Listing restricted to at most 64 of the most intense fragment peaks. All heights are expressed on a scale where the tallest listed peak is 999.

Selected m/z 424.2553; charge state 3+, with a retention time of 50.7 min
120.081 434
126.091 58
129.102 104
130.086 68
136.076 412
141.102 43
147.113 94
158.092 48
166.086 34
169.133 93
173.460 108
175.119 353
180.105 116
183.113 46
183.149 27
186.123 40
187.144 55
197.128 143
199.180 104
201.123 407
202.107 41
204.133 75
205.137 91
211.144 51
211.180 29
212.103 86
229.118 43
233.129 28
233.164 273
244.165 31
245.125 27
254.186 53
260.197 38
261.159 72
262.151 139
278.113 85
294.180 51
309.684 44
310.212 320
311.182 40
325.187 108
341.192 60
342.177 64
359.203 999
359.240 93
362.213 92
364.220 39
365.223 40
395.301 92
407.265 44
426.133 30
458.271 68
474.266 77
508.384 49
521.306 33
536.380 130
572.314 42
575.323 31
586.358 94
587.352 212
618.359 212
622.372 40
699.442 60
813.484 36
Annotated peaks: 136.08: Imm-Y, 158.09: y1-NH3, 175.12: y1, 180.11: y3(2+), 183.15: a2, 211.14: b2, 245.13: y2-NH3, 262.15: y2, 310.21: internal PIV, 341.19: y3-H2O, 342.18: y3-NH3, 359.20: y3, 458.27: y4, 474.27: y8(2+), 508.38: a5, 536.38: b5, 572.31: y5, 586.36: internal PIVLY, 699.44: b6, 813.48: b7
Top candidate: LPIVLYNVPSR (0.99)
PTMs: none | Monoisotopic mass: 1269.7445 Da | Precursor mass error: -0.3 ppm | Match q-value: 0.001 | Stretches of unproven order: L1-P2, V4-L5

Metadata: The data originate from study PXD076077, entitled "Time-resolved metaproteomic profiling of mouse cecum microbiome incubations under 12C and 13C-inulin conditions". Proteins were digested with trypsin. Mass spectrometer Orbitrap Fusion, fragmentation HCD.